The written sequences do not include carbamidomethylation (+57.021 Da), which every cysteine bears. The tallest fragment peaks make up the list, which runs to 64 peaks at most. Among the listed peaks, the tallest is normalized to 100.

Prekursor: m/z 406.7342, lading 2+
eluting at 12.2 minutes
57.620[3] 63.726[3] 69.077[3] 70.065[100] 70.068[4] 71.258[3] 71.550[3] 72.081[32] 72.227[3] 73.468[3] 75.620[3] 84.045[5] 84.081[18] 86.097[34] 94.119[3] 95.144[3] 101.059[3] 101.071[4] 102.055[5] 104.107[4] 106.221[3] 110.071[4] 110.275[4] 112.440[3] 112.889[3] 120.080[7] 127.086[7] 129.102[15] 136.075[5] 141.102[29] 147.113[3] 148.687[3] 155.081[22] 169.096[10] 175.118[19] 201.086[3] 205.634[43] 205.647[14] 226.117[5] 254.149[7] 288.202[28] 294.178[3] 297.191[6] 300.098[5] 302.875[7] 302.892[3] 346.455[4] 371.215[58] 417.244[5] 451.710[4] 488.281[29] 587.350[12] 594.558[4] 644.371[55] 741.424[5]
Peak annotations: 70.065 -> imm. P, 72.081 -> imm. V, 84.045 -> imm. E-18, 86.097 -> imm. L/I, 102.055 -> imm. E, 127.086 -> internal-PG-28, 141.102 -> a2, 155.081 -> internal-PG, 169.096 -> b2, 175.118 -> y1, 201.086 -> internal-AE, 226.117 -> b3, 254.149 -> internal-PGV, 288.202 -> y2, 294.178 -> y5^2, 371.215 -> y7^2, 417.244 -> y3, 488.281 -> y4, 587.350 -> y5, 644.371 -> y6, 741.424 -> y7
Putative IDs: {"APGVAELR": "99%"}
Modified residues: none; Monoisotopic mass: 811.4552 Da; Precursor mass error: -1.7 ppm; Intensity explained: 70%; Backbone bonds with an ion: 7 of 7; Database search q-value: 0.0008; Taxon: Mus musculus

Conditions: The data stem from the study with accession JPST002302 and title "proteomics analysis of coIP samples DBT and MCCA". The sample was sourced from Mus musculus. The sample: genotype: wild type; treatment: anti-MCCA antibody pull-down. Protease for the digest: trypsin. Spectra were acquired by HCD fragmentation; the instrument was Q Exactive.